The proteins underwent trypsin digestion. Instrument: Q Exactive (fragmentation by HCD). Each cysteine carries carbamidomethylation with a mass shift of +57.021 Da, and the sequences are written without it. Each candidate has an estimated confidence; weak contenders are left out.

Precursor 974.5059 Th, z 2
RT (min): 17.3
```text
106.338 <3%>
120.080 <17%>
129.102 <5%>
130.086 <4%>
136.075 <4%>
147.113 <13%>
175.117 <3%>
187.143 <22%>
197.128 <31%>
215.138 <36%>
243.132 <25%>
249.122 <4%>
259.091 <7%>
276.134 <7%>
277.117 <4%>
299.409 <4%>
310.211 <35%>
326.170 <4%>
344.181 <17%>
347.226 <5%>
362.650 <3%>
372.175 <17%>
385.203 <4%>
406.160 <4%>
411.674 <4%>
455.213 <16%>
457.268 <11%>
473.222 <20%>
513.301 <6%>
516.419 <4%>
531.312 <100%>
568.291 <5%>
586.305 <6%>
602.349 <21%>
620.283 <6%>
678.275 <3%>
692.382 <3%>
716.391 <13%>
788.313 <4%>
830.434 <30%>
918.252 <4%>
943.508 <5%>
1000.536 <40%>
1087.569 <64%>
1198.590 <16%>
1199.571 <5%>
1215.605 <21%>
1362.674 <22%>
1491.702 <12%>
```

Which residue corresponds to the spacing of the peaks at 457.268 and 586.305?
Gap 129.037: glutamate (E), residue mass 129.043.

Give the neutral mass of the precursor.
It comes to 1946.997 Da, via (m/z − 1.00728) × 2.

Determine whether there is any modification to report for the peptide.
No reportable modification.

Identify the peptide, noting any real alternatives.
- ITLEEFQSGINNAPSSLK 99%

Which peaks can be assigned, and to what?
y5+: 531.312
y11+: 1087.569
y10+: 1000.536
b2+: 215.138
b3-H2O+: 310.211
b2-H2O+: 197.128
y8+: 830.434
int. LE: 243.132
a2+: 187.143
y6+: 602.349
int. TLEE: 473.222
int. LEE: 372.175
F immonium: 120.080
int. TLE: 344.181
y12-NH3+: 1198.590
y1+: 147.113
y7+: 716.391
b4+: 457.268
int. EE: 259.091
int. FQ: 276.134
b5+: 586.305
y5-H2O+: 513.301
y9+: 943.508
y1-H2O+: 129.102
y3+: 347.226
b5-H2O+: 568.291
int. EEF: 406.160
y1-NH3+: 130.086
int. EF: 277.117
int. PSSL: 385.203
int. TLE-H2O: 326.170
int. EF-CO: 249.122